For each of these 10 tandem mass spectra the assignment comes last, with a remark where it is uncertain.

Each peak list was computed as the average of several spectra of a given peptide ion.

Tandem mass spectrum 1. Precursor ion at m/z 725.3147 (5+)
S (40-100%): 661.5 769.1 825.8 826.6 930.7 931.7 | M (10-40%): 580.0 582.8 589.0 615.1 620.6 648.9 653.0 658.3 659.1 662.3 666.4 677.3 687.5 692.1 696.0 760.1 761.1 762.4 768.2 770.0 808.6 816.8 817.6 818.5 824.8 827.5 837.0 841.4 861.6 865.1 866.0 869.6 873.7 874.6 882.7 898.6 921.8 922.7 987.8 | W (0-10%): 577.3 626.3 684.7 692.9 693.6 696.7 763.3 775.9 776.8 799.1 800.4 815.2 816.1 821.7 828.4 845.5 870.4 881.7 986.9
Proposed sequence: MNS[Phospho]SDHNLNSLKNLPNINNTYNMDHMSHMR (less likely); else MNSS[Phospho]DHNLNSLKNLPNINNTYNMDHMSHMR (less likely); else MNSSDHNLNS[Phospho]LKNLPNINNTYNMDHMSHMR (less likely)
These differ only in where the modification sits.
Fragment matches for the first candidate: 930.7 b16++, 825.8 y13++, 661.5 y5 or y10++, 615.1 b5

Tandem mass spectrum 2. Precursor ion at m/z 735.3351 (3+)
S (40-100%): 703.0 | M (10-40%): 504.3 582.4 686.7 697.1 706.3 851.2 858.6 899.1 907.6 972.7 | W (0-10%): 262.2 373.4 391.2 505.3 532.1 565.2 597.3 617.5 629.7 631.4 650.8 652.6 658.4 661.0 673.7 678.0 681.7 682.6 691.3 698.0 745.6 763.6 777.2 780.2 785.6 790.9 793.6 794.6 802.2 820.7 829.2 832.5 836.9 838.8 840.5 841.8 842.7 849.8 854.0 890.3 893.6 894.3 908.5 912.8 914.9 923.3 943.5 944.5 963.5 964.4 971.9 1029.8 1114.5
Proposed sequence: NSHIITNYFS[Phospho]DSQILEDK (highly likely); else NSHIITNYFSDS[Phospho]QILEDK (less likely)
These differ only in where the modification sits.
Mods: phosphorylation on S10; Molecular formula: C93H143N24O36P; From protein: MATH and LRR domain-containing protein PFE0570w (PFE0570w, Q8I3Z1)
Fragment matches for the first candidate: 703.0 parent-H3PO4+++, 697.1 y17+++, 851.2 b14++, 907.6 b15++, 504.3 y4, 858.6 b15-H3PO4++, 686.7 b11++, 582.4 y10-H3PO4++, 631.4 y10++, 943.5 b8, 802.2 b14-H3PO4++, 971.9 b16++, 391.2 y3, 617.5 y5, 1114.5 y9, 262.2 y2, 944.5 b8 M+1, 832.5 y7, 505.3 y4 M+1

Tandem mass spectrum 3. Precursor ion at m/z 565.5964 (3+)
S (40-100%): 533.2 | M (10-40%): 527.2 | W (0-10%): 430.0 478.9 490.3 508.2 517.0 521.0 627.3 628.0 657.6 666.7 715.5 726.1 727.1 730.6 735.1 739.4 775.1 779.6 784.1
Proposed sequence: HKDNEDAES[Phospho]VKSKK (about even); else HKDNEDAESVKS[Phospho]KK (less likely)
These differ only in where the modification sits.
Fragment matches for the first candidate: 533.2 parent-H3PO4+++, 527.2 y9-H2O++, 726.1 b13-H3PO4++, 715.5 y12++, 478.9 y8++, 775.1 b13++, 430.0 y8-H3PO4++

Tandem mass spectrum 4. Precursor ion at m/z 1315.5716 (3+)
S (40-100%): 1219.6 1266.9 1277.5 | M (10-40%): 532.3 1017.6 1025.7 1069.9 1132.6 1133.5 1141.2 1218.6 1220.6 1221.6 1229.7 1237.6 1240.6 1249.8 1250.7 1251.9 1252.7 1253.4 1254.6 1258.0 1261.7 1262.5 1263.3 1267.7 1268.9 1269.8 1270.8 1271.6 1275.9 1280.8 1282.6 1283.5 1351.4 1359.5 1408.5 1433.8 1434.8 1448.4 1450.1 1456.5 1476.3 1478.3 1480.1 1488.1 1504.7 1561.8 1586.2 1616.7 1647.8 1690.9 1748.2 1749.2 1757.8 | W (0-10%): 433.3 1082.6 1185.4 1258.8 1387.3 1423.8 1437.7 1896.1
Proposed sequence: EGS[Phospho]VNEEIIEEVGSITEEMVEQDVSDNEEIVEER (highly likely)
Mods: phosphorylation on S3; Molecular formula: C158H255N40O73PS
Fragment matches: 1219.6 y10, 1220.6 y10 M+1, 1408.5 b12, 1240.6 y21++, 1690.9 y14, 1433.8 y12, 1025.7 y17++, 1017.6 y8, 1647.8 b15-H2O, 1586.2 b28++, 532.3 y4, 1434.8 y12 M+1, 1132.6 y9, 1504.7 y26++, 1561.8 y13, 1437.7 a13, 1082.6 b10-H3PO4, 433.3 y3

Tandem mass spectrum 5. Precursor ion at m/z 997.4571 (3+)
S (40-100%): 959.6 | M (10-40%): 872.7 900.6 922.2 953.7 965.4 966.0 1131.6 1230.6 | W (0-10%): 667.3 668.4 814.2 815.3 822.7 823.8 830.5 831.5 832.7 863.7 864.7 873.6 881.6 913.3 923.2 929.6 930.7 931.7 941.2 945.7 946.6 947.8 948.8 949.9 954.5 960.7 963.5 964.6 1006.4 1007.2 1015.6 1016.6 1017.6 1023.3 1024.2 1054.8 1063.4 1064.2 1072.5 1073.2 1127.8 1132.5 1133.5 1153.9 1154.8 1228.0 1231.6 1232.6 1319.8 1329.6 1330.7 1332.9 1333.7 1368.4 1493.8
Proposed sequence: QKS[Phospho]ISNKNPGNSYYVVDSVYNNEYK (about even); else QKSIS[Phospho]NKNPGNSYYVVDSVYNNEYK (less likely); else QKSISNKNPGNS[Phospho]YYVVDSVYNNEYK (less likely)
These differ only in where the modification sits.
Fragment matches for the first candidate: 1230.6 y10, 1131.6 y9, 1231.6 y10 M+1, 830.5 y6, 930.7 b16++, 1016.6 y8, 1017.6 y8 M+1, 963.5 b8-NH3, 1329.6 y11, 1330.7 y11 M+1, 667.3 y5

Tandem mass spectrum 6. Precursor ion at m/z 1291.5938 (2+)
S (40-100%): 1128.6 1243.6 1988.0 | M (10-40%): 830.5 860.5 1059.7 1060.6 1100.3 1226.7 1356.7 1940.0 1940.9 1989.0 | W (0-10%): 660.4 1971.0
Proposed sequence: GLVNIPC[Carbamidomethyl]TDEEKS[Phospho]TQGLDGLAER (about even); else GLVNIPC[Carbamidomethyl]TDEEKST[Phospho]QGLDGLAER (less likely); else GLVNIPC[Carbamidomethyl]T[Phospho]DEEKSTQGLDGLAER (less likely)
These differ only in where the modification sits.
From protein: Fructose-bisphosphate aldolase (FBPA, Q7KQL9)
Fragment matches for the first candidate: 1128.6 y11-H3PO4, 1988.0 y18-H3PO4, 1059.7 y10, 1356.7 b12, 1940.0 b18-H3PO4, 1940.9 b18-H3PO4 M+1, 1226.7 y11, 1100.3 y19++, 830.5 y8, 1060.6 y10 M+1, 1971.0 y17-H2O, 660.4 y6

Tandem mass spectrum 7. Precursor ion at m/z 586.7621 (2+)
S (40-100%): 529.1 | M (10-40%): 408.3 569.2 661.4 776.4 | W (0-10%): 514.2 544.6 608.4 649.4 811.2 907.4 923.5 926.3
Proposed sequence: S[Phospho]VMNIWNTK (highly likely)
Mods: phosphorylation on S1; Molecular formula: C48H78N13O17PS
Fragment matches: 661.4 y5, 907.4 b7-H2O, 608.4 b5-NH3, 811.2 b6

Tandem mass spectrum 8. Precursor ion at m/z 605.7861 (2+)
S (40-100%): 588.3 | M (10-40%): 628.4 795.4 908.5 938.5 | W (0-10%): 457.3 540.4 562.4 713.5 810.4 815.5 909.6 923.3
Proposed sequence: M[Oxidation]GPNS[Phospho]INLIR (almost certain)
Mods: oxidation on M1 and phosphorylation on S5; Molecular formula: C47H84N15O18PS
Fragment matches: 628.4 y5, 938.5 b9-H3PO4, 795.4 y6, 908.5 y8-H3PO4, 923.3 b8, 810.4 b7

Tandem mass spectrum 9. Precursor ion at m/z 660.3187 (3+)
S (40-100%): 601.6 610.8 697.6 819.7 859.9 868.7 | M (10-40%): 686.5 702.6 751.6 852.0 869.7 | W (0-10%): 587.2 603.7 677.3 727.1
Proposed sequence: DQQTILHLNS[Phospho]RDLSMK (less likely); else DQQTILHLNSRDLS[Phospho]MK (less likely); else DQQT[Phospho]ILHLNSRDLSMK (less likely)
These differ only in where the modification sits.
Fragment matches for the first candidate: 868.7 y14++, 819.7 y14-H3PO4++, 697.6 y11++, 751.6 b12++, 702.6 b12-H3PO4++

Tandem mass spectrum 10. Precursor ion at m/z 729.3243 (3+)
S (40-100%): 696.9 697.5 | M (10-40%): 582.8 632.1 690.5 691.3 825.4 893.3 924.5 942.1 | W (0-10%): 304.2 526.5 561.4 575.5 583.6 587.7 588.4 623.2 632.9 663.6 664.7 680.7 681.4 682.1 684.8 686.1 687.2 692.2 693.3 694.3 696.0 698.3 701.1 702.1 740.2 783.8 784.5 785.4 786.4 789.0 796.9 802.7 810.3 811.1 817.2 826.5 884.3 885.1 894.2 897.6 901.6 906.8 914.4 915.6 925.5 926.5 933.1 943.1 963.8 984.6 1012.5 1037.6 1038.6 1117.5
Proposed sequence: MRLS[Phospho]TDIDHLVDQYDER (more likely than not); else MRLST[Phospho]DIDHLVDQYDER (less likely)
These differ only in where the modification sits.
Fragment matches for the first candidate: 696.9 parent-H3PO4+++, 893.3 b15-H3PO4++ or y14++, 942.1 b15++, 924.5 y7, 632.1 b10++, 825.4 y6, 582.8 b10-H3PO4++, 575.5 b9++, 304.2 y2, 925.5 y7 M+1, 526.5 b9-H3PO4++, 784.5 b6, 826.5 y6 M+1, 1037.6 y8, 1012.5 b8, 785.4 b6 M+1, 897.6 b7, 1038.6 y8 M+1

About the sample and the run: The sample was prepared from Plasmodium falciparum. The spectra were recorded with CID fragmentation. MS2 resolution: low (0.5 m/z tolerance).